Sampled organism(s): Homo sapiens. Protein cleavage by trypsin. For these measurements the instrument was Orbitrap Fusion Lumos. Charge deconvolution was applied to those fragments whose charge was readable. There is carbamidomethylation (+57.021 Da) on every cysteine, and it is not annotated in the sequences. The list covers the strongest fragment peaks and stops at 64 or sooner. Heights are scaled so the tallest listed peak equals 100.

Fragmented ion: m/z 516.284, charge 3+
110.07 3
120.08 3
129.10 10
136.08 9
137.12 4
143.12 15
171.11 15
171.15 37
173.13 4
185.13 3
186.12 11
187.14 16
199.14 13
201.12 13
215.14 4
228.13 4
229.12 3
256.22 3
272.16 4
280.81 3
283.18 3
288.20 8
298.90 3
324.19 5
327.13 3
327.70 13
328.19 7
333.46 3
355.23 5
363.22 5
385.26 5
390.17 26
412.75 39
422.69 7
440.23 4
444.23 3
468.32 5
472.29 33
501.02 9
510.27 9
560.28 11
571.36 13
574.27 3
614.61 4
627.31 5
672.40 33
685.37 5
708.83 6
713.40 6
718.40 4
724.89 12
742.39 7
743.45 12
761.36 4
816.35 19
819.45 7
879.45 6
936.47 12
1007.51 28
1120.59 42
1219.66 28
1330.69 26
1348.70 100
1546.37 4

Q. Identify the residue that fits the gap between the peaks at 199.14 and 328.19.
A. Spacing 129.05 -> glutamate (E), residue mass 129.04.

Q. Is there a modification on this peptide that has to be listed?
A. Yes, it is modified: a heavy SILAC label on R14.

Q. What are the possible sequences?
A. {"VVEVLAGHGHLYSR(+10)": "99%"}

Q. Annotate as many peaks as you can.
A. 110.07: Imm-H, 136.08: Imm-Y, 171.15: a2, 185.13: y1, 199.14: b2, 201.12: int(VE-28), 229.12: int(VE), 272.16: y2, 328.19: b3, 440.23: y7^2+, 685.37: y5, 742.39: y6, 879.45: y7, 936.47: y8, 1007.51: y9, 1120.59: y10, 1219.66: y11, 1330.69: y12-18, 1348.70: y12

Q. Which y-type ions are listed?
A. y1, y2, y5, y6, y7, y8, y9, y10, y11 and y12.

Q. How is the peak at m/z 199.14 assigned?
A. The peak at m/z 199.14 comes from b2, that is, the first 2 residues (VV), charge 1+.

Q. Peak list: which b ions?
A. b2 and b3.